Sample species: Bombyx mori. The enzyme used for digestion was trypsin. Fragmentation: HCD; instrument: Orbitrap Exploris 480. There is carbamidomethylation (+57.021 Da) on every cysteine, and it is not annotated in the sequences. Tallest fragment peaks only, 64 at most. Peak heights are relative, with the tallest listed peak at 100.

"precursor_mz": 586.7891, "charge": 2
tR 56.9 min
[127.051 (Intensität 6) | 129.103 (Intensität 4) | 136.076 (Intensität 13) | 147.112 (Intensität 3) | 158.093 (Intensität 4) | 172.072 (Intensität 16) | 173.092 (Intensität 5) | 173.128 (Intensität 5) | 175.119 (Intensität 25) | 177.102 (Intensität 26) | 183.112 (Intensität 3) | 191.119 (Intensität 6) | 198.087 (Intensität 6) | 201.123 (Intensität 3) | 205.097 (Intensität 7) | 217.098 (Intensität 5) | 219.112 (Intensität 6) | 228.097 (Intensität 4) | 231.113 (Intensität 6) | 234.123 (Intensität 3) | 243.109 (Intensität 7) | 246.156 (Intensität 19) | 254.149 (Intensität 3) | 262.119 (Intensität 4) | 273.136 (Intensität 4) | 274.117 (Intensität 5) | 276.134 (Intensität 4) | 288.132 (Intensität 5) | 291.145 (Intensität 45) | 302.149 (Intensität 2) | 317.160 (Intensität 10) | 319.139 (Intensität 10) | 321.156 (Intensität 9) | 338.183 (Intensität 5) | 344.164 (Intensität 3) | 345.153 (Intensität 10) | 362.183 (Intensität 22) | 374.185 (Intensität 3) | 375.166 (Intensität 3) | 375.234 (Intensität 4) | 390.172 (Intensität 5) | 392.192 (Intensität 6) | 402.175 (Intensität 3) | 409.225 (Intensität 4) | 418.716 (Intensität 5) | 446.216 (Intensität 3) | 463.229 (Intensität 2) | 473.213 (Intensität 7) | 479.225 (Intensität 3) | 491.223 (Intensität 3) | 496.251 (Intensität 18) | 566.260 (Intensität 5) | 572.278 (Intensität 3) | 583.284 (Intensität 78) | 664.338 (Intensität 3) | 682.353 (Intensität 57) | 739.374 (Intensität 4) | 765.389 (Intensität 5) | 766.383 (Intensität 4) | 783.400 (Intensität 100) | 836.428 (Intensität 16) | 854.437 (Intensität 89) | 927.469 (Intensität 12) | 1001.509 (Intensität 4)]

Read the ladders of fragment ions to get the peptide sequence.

Neutral mass 1171.564 Da (precursor m/z 586.7891, 2+).

The y ions, taken from the C-terminus, build up from water plus a proton (19.018):
y1 175.119: +156.101 = R
y2 338.183: +163.064 = Y
y4 496.251: +158.068 = a gap that may be A + S, or G + T (this step gives no order)
y5 583.284: +87.033 = S
y6 682.353: +99.069 = V
y7 783.400: +101.047 = T
y8 854.437: +71.037 = A
y9 1001.509: +147.072 = F
Spacing between the final y ion and MH+: 171.06 = a gap that may be G + N (this step gives no order)

Starting from a proton (1.007), the b series reads from the N-terminus:
b ion 172.072: +171.065 = a gap that may be G + N (this step gives no order)
b ion 319.139: +147.067 = F
b ion 491.223: +172.084 = a gap that may be A + T (this step gives no order)

That gives {171.065}FATVS{158.068}YR; these steps do not settle the rest.

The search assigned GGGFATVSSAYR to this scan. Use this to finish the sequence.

GGG accounts for the 171.065 gap (calc. 171.064).
SA accounts for the 158.068 gap (calc. 158.069).
Whole peptide: calculated 1171.562 Da, measured 1171.564.

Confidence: 99%
Annotated peaks:
* 136.076 = imm. Y
* 158.093 = y1-NH3
* 172.072 = b3
* 173.092 = internal AT
* 173.128 = internal TV-CO
* 175.119 = y1
* 177.102 = internal GF-CO
* 183.112 = internal TV-H2O
* 191.119 = internal FA-CO
* 201.123 = internal TV
* 205.097 = internal GF
* 219.112 = internal FA
* 262.119 = internal GGF
* 276.134 = internal GFA
* 291.145 = a4
* 319.139 = b4
* 321.156 = y2-NH3
* 338.183 = y2
* 392.192 = y3-NH3
* 418.716 = y8-H2O++
* 463.229 = a6
* 473.213 = b6-H2O
* 479.225 = y4-NH3
* 491.223 = b6
* 496.251 = y4
* 566.260 = y5-NH3
* 572.278 = b7-H2O
* 583.284 = y5
* 664.338 = y6-H2O
* 682.353 = y6
* 765.389 = y7-H2O
* 783.400 = y7
* 836.428 = y8-H2O
* 854.437 = y8
* 1001.509 = y9